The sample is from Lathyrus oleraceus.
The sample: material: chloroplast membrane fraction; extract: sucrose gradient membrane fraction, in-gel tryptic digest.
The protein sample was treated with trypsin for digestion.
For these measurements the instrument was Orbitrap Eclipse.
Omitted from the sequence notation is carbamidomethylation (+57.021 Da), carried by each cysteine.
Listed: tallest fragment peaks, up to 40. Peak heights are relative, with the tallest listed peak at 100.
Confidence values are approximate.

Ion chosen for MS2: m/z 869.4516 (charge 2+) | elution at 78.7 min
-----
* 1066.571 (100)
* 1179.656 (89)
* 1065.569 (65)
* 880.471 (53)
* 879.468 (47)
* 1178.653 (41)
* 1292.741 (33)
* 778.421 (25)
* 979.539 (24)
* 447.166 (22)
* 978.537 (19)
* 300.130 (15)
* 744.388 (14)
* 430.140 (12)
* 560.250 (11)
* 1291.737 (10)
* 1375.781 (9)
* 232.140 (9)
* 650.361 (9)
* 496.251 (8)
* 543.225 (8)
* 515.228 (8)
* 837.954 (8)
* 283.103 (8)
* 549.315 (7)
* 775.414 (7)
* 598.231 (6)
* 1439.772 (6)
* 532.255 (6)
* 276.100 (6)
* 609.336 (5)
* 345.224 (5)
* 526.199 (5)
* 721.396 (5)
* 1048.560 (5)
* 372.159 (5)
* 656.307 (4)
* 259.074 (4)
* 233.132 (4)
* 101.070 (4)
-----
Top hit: GNQM(+15.99)IISVTGATGFIGR
Reliability: very strong, 99%
PTMs: oxidation on M4
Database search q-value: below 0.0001
Protein match: Epimerase protein SDR39U1 chloroplastic (KIW84_074170, A0A9D4ZWI0)
Measured neutral mass: 1736.889 Da
Order not shown by the fragments: G1-Q3, G13-F14, G16-R17
Peaks accounted for: imm Q 101.070 | y2 232.140 | internal QM(+15.99) 276.100 | b3-NH3 283.103 | b3 300.130 | y3 345.224 | b4-NH3 430.140 | b4 447.166 | b5-CH4SO 496.251 | a5 532.255 | b5-NH3 543.225 | y5 549.315 | b5 560.250 | b6-CH4SO 609.336 | y6 650.361 | b6-NH3 656.307 | y7 721.396 | y8 778.421 | y9 879.468 | y9 isotope 880.471 | y10 978.537 | y11 1065.569 | y12 1178.653 | y13 1291.737